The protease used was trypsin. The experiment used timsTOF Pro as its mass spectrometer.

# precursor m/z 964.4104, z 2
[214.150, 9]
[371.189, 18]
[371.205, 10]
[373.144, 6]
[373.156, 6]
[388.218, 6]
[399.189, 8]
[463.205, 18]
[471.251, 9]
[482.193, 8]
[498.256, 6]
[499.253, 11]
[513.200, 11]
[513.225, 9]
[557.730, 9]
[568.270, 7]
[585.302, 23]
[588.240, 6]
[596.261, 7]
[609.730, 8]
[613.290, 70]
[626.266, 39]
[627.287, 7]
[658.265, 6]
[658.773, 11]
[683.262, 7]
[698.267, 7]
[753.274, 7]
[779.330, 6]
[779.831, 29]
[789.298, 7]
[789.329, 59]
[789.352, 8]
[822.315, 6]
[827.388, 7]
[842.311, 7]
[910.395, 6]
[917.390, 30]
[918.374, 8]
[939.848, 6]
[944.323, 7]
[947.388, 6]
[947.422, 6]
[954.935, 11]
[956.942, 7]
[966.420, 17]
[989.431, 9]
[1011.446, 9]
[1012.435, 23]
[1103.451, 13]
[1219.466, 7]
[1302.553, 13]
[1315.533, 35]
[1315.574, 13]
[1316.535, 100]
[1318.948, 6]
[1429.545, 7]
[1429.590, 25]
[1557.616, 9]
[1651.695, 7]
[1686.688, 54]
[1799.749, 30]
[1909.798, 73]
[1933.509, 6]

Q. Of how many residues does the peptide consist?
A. It has 15 residues.

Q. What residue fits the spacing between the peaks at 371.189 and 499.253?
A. Observed difference: 128.064. Matching residue: glutamine (Q). Residue mass: 128.059.

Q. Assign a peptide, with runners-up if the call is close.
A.
- (+57.02)-ALEQNPDDAQYYC(+57.02)QR: 0.85

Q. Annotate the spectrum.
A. 214.150 [a2] | 371.189 [b3] | 463.205 [y3] | 471.251 [a4] | 499.253 [b4] | 596.261 [b5-NH3] | 613.290 [b5] | 626.266 [y4] | 658.265 [y10++] | 779.330 [y12++] | 789.329 [y5] | 917.390 [y6] | 1011.446 [b9] | 1103.451 [y8] | 1302.553 [b11] | 1315.533 [y10] | 1429.590 [y11] | 1557.616 [y12] | 1686.688 [y13] | 1799.749 [y14]